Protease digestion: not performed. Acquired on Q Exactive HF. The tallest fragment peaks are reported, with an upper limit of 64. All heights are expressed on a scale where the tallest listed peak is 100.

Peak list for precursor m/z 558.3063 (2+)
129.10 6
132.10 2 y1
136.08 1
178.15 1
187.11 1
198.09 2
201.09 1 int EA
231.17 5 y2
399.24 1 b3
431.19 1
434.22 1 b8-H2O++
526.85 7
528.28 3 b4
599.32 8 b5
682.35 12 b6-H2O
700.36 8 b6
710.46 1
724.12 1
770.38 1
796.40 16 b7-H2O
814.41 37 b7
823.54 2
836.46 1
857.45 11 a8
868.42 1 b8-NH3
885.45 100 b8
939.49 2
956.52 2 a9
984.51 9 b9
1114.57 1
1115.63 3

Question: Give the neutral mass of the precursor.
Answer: 1114.598 Da, obtained as 2 × (m/z − 1.00728).

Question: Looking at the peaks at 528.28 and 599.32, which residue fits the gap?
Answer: That is a gap of 71.04, so it matches alanine (A) (residue mass 71.04).

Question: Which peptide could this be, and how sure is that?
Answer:
#1 REIEATNAVL (prob. 0.99)